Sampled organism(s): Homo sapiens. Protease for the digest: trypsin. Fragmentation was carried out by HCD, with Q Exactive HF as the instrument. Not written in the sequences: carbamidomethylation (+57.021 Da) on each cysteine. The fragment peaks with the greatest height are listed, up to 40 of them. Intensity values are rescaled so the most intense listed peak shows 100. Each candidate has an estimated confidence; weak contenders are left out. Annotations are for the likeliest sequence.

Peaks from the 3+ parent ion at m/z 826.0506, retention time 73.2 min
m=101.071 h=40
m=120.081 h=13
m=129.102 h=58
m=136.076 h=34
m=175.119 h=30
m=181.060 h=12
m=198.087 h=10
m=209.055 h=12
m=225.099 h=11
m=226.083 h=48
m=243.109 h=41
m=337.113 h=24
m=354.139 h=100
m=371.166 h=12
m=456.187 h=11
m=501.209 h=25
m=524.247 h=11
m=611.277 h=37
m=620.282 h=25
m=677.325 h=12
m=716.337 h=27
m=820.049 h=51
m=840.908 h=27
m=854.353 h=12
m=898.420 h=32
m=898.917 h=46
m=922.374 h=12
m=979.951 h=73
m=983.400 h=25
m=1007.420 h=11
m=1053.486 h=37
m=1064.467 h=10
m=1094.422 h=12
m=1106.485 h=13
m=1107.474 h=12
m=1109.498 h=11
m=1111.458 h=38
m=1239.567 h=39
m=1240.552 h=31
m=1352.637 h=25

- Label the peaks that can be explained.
  101.071 a1, 120.081 F immonium, 136.076 Y immonium, 175.119 y1, 225.099 b2-H2O, 226.083 b2-NH3, 243.109 b2, 354.139 b3-NH3, 371.166 b3, 501.209 b4-NH3, 524.247 y4, 611.277 y5, 620.282 y10++, 820.049 p-H2O+++, 840.908 y14++, 854.353 y7, 898.420 y15++, 898.917 y15++ iso1, 979.951 y16++, 983.400 y8, 1007.420 b8-H2O, 1053.486 y17++, 1094.422 y9-NH3, 1106.485 b9-H2O, 1107.474 b9-NH3, 1111.458 y9, 1239.567 y10, 1352.637 y11

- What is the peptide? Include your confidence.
  QNQFYDTQVIKQENESGYER
Confidence in the match: 99%

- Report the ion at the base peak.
  Identity of m/z 354.139: b3-NH3 - the first 3 residues (QNQ), charge 1+ after loss of ammonia.

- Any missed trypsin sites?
  It contains 1, located after K11.

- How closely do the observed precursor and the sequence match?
  The calculated m/z is 826.0507, so the error is -0.1 ppm.